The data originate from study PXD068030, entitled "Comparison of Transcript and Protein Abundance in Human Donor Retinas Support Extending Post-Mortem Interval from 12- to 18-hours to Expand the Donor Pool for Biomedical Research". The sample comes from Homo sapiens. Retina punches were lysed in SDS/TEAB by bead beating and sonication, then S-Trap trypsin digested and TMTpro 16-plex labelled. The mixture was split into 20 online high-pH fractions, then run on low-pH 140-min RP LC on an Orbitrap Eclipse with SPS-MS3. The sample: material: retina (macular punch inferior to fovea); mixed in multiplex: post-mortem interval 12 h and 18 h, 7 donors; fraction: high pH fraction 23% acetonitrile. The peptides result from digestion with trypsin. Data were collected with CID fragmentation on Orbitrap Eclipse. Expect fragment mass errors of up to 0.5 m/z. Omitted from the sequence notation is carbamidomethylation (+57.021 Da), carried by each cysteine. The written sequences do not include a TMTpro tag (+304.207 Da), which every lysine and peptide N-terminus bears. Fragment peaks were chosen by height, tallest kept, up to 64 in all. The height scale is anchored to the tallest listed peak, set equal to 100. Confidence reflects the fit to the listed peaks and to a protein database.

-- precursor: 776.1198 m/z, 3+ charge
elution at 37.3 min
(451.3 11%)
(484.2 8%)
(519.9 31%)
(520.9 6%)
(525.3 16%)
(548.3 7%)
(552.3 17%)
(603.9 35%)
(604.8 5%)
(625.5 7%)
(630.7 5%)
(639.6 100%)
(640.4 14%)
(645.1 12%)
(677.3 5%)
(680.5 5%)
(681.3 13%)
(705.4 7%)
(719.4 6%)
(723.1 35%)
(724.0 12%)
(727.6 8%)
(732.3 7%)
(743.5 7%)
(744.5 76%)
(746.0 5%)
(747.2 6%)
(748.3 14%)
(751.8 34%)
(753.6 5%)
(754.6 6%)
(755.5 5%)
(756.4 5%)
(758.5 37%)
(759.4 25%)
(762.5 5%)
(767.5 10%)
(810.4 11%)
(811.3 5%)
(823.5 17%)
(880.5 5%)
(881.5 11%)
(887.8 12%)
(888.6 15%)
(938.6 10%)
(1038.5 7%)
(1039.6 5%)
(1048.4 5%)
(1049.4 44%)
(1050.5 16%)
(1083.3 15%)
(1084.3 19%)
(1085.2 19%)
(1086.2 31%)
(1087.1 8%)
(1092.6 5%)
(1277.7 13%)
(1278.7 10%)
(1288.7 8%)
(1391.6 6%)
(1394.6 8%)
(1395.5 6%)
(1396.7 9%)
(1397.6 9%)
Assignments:
y1 +K 451.3
y2 +T 552.3
y3 +E 681.3
y4 +Q(deam) 810.4
y5 +A 881.5
y7 +PA 1049.4
y7^2+ 525.3
y10 +PAA 1288.7
y10^2+ 645.1
y11^2+ +A 680.5
y12^2+ +E 744.5
b3^2+ +KTE 484.2
b4 +A 1038.5
b4^2+ 519.9
b6^2+ +PA 603.9
b7 +A 1277.7
b7^2+ 639.6
b9^2+ +PA 723.1
b11^2+ +AQ(deam) 823.5
b12^2+ +E 887.8
b13^2+ +T 938.6
y4 isotope 811.3
b4 isotope 1039.6
y7 isotope 1050.5
b7 isotope 1278.7
Putative peptide: KTEAPAAPAAQ(deam)ETK (0.95)
PTMs: deamidation on Q11
Formula: C84[13C]21H175N19[15N]6O32
Theoretical neutral mass: 2325.3362 Da
Error: +0.6 ppm
Share of listed intensity explained: 56%
Cleavages seen: 10 of 13
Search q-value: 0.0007
Organism: Homo sapiens